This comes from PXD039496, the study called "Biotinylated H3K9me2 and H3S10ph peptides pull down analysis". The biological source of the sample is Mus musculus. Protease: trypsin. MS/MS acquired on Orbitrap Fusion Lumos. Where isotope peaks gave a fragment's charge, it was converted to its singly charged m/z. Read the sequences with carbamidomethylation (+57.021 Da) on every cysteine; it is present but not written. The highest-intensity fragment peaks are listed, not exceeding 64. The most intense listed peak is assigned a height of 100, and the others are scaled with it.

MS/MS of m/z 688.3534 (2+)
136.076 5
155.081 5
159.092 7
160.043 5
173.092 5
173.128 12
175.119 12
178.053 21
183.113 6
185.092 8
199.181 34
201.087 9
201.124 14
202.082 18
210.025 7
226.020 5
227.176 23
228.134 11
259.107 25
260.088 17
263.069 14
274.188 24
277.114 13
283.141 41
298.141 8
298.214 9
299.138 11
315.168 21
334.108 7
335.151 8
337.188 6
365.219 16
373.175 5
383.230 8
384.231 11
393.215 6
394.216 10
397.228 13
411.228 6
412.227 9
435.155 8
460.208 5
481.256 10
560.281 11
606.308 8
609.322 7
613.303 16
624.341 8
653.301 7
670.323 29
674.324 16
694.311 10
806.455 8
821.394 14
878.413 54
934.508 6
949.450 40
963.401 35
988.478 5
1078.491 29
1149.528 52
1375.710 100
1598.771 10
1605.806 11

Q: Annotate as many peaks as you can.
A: 175.119 (y1); 199.181 (a2); 227.176 (b2); 274.188 (y2); 298.214 (b3); 560.281 (y5); 674.324 (y6); 821.394 (y7); 878.413 (y8); 949.450 (y9); 1078.491 (y10); 1149.528 (y11)

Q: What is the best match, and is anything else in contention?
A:
1. LLAEAGFNGNDVR [0.99]